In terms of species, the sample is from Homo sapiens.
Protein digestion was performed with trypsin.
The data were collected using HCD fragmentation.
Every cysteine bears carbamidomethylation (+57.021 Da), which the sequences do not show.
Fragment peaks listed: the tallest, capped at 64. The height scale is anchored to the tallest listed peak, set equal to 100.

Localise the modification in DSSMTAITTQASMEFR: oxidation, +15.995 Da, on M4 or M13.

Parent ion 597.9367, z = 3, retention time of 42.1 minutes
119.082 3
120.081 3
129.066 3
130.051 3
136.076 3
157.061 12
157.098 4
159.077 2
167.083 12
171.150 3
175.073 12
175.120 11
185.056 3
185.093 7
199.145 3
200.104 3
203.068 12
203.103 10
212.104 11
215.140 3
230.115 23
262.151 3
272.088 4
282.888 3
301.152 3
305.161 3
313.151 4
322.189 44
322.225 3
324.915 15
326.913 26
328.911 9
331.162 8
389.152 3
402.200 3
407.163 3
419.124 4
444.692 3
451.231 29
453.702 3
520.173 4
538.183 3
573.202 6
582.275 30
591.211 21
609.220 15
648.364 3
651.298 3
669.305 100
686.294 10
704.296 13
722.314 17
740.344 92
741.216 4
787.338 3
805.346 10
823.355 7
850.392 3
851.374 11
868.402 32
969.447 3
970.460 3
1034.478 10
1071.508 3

Checked against y5 at 669.305, y6 at 740.344 and y7 at 868.402: M4 fits, no fit for M13. The site is M4, and the peptide is written DSSM(ox)TAITTQASMEFR.

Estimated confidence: confident, 99%
Annotation:
mz,ion
175.120,y1
322.189,y2
451.231,y3
582.275,y4
669.305,y5
740.344,y6
868.402,y7
969.447,y8
203.068,b2
538.183,b5
609.220,b6
823.355,b8
305.161,y2-NH3
651.298,y5-H2O
850.392,y7-H2O
851.374,y7-NH3
185.056,b2-H2O
272.088,b3-H2O
419.124,b4-H2O
520.173,b5-H2O
591.211,b6-H2O
704.296,b7-H2O
805.346,b8-H2O
175.073,a2
159.077,internal AS
185.093,internal TT-H2O
200.104,internal QA
203.103,internal TT
212.104,internal TQ-H2O
215.140,internal IT
230.115,internal TQ
301.152,internal TQA
313.151,internal TTQ-H2O
331.162,internal TTQ
402.200,internal TTQA
407.163,internal SM(ox)TA
120.081,Imm-F